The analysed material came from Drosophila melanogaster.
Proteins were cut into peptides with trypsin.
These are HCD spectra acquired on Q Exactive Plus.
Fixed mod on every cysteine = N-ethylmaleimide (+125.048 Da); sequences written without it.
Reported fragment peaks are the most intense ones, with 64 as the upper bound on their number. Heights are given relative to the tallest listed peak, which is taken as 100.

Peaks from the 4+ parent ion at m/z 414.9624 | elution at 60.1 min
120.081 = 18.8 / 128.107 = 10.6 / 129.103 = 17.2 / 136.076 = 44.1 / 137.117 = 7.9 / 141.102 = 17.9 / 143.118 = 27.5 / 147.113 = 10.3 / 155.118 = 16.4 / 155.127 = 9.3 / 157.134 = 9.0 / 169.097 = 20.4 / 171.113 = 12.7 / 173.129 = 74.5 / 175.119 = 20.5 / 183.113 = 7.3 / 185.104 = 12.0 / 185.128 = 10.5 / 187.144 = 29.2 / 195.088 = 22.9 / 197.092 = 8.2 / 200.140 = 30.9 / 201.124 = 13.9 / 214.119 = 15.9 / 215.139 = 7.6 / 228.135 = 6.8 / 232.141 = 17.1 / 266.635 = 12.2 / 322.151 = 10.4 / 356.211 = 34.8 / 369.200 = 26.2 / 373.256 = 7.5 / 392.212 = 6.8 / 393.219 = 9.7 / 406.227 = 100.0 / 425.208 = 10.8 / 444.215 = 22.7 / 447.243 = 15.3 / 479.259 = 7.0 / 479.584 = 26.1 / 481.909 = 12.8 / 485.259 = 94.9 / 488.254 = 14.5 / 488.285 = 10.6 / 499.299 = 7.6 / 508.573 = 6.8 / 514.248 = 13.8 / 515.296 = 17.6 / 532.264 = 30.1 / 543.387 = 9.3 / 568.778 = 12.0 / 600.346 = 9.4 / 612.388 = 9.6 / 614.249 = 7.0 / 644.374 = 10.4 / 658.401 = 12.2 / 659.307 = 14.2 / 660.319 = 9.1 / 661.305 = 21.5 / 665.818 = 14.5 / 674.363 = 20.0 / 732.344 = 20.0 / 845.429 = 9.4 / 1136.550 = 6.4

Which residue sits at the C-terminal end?
R, arginine.

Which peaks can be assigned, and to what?
  136.076 imm(Y)
  175.119 y1
  185.104 y3^2
  197.092 b2-17
  214.119 b2
  232.141 y2
  266.635 y4^2
  369.200 y3
  425.208 y10^3
  444.215 y11^3
  481.909 y12^3
  532.264 y4
  568.778 y9^2
  661.305 y5
  665.818 y11^2
  732.344 y6
  845.429 y7
  1136.550 y9

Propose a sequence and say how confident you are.
- VNIGHYQLAQ[+0.9840]YHGR (very strong, 98%)

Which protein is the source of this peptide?
EG:22E5.5 protein (EG:22E5.5, Q7K7B5), residues 540 to 553 (shared; other genes: 1).

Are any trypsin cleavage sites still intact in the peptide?
There are none.

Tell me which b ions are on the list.
b2.

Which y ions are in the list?
y1, y2, y3, y4, y5, y6, y7, y9, y10, y11 and y12.